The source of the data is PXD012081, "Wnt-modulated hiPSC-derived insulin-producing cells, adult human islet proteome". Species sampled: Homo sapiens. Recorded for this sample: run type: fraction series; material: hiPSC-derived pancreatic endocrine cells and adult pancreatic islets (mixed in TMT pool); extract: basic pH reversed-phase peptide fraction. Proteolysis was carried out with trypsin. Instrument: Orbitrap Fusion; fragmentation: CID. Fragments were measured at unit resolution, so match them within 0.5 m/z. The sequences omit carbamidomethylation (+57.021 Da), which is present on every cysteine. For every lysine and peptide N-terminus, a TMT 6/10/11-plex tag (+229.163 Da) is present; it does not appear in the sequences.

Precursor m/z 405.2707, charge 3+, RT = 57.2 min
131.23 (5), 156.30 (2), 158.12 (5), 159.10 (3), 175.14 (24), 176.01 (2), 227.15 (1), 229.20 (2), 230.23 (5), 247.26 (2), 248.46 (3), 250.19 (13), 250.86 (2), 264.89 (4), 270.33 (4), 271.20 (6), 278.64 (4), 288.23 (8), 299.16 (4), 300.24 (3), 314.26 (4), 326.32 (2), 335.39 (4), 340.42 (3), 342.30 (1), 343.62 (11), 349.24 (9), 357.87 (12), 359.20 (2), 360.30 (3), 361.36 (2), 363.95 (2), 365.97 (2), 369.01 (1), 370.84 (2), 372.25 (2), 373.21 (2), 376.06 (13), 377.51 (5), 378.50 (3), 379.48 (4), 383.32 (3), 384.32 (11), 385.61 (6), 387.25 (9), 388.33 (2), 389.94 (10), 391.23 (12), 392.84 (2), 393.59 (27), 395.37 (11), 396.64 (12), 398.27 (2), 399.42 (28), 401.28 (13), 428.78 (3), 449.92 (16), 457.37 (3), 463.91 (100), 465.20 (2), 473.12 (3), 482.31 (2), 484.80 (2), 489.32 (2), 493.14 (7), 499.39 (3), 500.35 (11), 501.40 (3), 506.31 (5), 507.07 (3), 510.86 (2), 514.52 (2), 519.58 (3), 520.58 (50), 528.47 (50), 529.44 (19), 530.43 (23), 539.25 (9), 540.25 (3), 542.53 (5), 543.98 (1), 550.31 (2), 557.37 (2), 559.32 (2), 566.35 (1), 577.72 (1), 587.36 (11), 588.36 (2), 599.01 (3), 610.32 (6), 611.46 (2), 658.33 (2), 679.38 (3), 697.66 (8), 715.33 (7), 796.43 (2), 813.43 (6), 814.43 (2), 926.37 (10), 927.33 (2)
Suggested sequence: LRGASVIIR (confidence 0.99)
Mods: only the fixed ones
Theoretical neutral mass: 1212.7869 Da
Error: +2.7 ppm
Matched intensity: 50%
Cleavages seen: 6 of 8
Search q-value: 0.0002
Taxon: Homo sapiens
Observed mass: 1212.790 Da
Order not shown by the fragments: L1-R2, G3-A4
Fragment assignments: y1-NH3 (158.12), y1 (175.14), b2(2+) (250.19), y2-NH3 (271.20), y2 (288.23), b4(2+) (314.26), b5(2+) (357.87), y3-NH3 (384.32), precursor-H2O(3+) (399.42), y3 (401.28), b7(2+) (463.91), b2 (499.39), y4 (500.35), y4 isotope (501.40), b8(2+) (520.58), a3 (528.47), b3-NH3 (539.25), b3-NH3 isotope (540.25), y5 (587.36), y5 isotope (588.36), b6 (813.43), b6 isotope (814.43)